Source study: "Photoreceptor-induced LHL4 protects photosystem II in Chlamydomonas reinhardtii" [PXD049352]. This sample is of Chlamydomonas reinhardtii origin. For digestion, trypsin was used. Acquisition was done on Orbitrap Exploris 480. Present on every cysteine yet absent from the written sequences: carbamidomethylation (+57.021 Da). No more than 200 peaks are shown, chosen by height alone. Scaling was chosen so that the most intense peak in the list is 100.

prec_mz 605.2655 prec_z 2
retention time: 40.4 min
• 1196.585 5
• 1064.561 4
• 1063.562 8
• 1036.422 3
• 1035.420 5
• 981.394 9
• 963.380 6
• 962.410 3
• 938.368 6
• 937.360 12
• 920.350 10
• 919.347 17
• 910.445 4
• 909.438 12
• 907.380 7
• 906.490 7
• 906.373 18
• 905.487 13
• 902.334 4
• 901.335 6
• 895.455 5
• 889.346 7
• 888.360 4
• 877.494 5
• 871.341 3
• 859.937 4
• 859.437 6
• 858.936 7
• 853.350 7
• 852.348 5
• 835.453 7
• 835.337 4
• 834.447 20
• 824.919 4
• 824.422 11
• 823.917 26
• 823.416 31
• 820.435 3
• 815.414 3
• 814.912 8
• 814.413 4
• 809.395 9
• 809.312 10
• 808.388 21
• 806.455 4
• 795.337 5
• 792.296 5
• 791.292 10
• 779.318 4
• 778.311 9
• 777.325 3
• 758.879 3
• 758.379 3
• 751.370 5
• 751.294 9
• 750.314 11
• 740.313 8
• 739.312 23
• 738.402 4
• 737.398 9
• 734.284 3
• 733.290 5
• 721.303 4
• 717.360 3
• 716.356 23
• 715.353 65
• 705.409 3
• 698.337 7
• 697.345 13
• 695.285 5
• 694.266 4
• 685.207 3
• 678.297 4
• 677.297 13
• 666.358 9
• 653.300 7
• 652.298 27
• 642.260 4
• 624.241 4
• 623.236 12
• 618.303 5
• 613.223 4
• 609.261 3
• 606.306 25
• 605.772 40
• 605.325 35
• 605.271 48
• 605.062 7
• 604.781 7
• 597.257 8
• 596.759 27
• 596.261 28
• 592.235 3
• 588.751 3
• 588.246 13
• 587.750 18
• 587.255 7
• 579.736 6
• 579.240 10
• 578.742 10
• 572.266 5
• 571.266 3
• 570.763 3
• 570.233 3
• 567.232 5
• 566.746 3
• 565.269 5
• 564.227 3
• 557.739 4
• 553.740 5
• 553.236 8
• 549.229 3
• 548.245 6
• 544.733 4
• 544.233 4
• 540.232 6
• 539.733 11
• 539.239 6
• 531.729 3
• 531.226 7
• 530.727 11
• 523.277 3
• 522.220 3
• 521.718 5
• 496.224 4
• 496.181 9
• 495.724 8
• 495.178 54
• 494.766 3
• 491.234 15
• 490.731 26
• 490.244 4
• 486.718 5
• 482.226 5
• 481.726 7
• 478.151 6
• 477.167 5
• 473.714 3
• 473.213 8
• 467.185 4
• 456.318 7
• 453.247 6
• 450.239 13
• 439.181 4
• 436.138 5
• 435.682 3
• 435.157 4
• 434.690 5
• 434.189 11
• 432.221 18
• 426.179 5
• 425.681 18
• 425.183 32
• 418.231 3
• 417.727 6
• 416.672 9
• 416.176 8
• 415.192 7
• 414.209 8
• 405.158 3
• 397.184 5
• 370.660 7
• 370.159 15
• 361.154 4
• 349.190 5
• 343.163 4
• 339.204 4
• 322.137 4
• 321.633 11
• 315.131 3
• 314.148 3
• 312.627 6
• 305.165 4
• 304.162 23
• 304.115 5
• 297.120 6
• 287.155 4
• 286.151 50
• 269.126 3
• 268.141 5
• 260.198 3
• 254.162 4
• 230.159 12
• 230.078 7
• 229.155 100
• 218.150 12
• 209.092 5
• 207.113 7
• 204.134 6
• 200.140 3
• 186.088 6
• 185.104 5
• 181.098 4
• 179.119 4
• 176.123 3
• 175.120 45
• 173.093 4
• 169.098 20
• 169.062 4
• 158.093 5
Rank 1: unknown
Observed mass: 1208.516 Da